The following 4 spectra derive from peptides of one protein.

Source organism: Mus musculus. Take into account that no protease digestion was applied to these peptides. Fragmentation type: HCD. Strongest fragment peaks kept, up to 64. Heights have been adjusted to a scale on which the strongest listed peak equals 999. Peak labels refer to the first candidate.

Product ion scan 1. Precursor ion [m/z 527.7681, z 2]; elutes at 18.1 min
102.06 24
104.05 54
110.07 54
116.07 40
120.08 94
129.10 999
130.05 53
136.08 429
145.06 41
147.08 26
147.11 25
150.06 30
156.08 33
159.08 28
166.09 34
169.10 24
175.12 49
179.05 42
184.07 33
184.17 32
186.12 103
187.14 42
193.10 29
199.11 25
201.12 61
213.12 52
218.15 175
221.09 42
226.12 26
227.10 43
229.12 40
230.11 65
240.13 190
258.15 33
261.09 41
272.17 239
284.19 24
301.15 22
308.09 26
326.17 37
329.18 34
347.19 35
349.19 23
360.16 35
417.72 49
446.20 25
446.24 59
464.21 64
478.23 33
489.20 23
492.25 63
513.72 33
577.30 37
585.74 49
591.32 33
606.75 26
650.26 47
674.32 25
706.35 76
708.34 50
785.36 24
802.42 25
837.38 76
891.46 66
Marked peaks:
ion	m/z
immonium Y	136.08
y2	218.15
y6	706.35
b7	837.38
y8	891.46
b4	464.21
y2-NH3	201.12
y8(2+)	446.24
immonium M	104.05
b6	708.34
y7(2+)	417.72
b2	221.09
b5	577.30
internal DLM	360.16
y3	347.19
y3-H2O	329.18
y5	591.32
y4	478.23
a2	193.10
b4-H2O	446.20
immonium E	102.06
internal DLME	489.20
b3	349.19
internal GKD	301.15
Matches:
1) YGKDLMEKA | almost certain, 99%

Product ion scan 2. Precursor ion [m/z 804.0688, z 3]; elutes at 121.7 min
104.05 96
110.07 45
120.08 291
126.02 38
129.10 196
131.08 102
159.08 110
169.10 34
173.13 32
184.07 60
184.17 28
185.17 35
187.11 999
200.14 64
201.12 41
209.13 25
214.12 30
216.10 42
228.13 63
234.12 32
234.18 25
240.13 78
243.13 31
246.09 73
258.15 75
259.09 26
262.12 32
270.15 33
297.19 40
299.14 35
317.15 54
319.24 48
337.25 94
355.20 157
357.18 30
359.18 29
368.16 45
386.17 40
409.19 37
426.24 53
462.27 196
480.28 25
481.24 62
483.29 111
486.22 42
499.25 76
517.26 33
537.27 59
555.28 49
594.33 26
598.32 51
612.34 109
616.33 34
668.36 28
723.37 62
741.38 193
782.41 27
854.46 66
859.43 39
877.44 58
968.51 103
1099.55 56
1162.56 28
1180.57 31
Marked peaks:
ion	m/z
y2	187.11
immonium F	120.08
y7	741.38
y4	355.20
y5	483.29
b2	159.08
y6	612.34
y9	968.51
a2	131.08
immonium M	104.05
y3-H2O	240.13
b6-H2O	499.25
y3	258.15
internal MN	246.09
y8	854.46
internal NL-CO	200.14
internal NL	228.13
y7-H2O	723.37
b9	877.44
y10	1099.55
b4	317.15
internal EKPA	426.24
b7-H2O	598.32
internal NLEE	486.22
b3	216.10
internal SL	201.12
internal KPA	297.19
b5-H2O	386.17
b9-H2O	859.43
internal NFF	409.19
b4-H2O	299.14
b7	616.33
y2-H2O	169.10
b6	517.26
internal SL-CO	173.13
internal NF-CO	234.12
internal NF	262.12
b12-H2O	1180.57
internal LE	243.13
internal VN	214.12
internal NLE	357.18
internal LMN	359.18
y6-H2O	594.33
internal EE	259.09
Matches:
1) SAGTSLVNFFSSLMNLEEKPAPA | almost certain, 99%

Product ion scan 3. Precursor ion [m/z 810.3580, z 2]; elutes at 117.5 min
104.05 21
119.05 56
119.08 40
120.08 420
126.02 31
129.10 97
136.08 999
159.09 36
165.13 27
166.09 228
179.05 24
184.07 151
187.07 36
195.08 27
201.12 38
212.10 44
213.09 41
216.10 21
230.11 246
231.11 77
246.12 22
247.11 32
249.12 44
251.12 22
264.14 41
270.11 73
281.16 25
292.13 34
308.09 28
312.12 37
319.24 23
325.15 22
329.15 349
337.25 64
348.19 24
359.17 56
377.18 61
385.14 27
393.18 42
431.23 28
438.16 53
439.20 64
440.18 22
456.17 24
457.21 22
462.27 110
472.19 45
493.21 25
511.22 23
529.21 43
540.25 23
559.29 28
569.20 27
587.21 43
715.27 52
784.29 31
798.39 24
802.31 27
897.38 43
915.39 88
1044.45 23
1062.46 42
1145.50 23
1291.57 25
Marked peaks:
ion	m/z
immonium Y	136.08
immonium F	120.08
y2	329.15
internal TQ	230.11
y1	166.09
b9	915.39
internal FT-H2O	231.11
internal DGP	270.11
y3-H2O	439.20
internal FTQ	377.18
internal FTQ-H2O	359.17
b5-H2O	438.16
b7	715.27
internal PDMQ	472.19
internal FT	249.12
internal TQ-H2O	212.10
b9-H2O	897.38
b6	587.21
internal TQY	393.18
b10	1062.46
internal QY-CO	264.14
internal PD	213.09
internal SL	201.12
b2	187.07
internal QY	292.13
b8-H2O	784.29
internal DGPD	385.14
b6-H2O	569.20
b8	802.31
b12	1291.57
b5	456.17
internal SLF	348.19
b10-H2O	1044.45
b11-H2O	1145.50
y4-H2O	540.25
y3-NH3	440.18
y3	457.21
immonium M	104.05
a3	216.10
Matches:
1) ADGPDMQSLFTQYF | almost certain, 99%

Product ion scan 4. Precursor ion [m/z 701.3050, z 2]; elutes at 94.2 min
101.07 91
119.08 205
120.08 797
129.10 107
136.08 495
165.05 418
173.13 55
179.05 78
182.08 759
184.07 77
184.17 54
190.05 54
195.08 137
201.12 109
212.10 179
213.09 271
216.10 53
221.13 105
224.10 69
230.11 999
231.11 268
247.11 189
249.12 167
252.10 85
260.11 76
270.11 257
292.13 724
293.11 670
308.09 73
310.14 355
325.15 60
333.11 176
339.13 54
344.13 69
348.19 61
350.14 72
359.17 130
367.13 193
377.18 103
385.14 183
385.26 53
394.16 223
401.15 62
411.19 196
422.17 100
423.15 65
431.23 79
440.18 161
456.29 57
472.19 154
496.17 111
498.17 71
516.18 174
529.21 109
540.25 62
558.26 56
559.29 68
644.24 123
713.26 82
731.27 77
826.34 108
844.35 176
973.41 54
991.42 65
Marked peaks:
ion	m/z
internal TQ	230.11
immonium F	120.08
y1	182.08
y2-H2O	292.13
y2-NH3	293.11
immonium Y	136.08
y2	310.14
internal PD	213.09
internal FT-H2O	231.11
b3	270.11
y3-NH3	394.16
y3	411.19
b4-H2O	367.13
b4	385.14
internal TQ-H2O	212.10
b8	844.35
b5	516.18
internal FT	249.12
internal PDMQ	472.19
internal FTQ-H2O	359.17
b6	644.24
internal SL	201.12
b8-H2O	826.34
internal FT-CO	221.13
internal FTQ	377.18
immonium Q	101.07
b3-H2O	252.10
b7-H2O	713.26
b7	731.27
internal MQ	260.11
b5-H2O	498.17
internal PDM	344.13
b9	991.42
internal GPDM	401.15
y4-H2O	540.25
internal SLF	348.19
y4	558.26
internal SL-CO	173.13
b9-H2O	973.41
internal QS	216.10
Matches:
1) DGPDMQSLFTQY | almost certain, 99%

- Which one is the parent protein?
  Apolipoprotein A-II (Apoa2, P09813).

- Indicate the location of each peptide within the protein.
  ADGPDMQSLFTQYF (25-38), DGPDMQSLFTQY (26-37), YGKDLMEKA (44-52), SAGTSLVNFFSSLMNLEEKPAPA (78-100).

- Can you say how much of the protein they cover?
  Out of 102 residues, 46; that is 45%.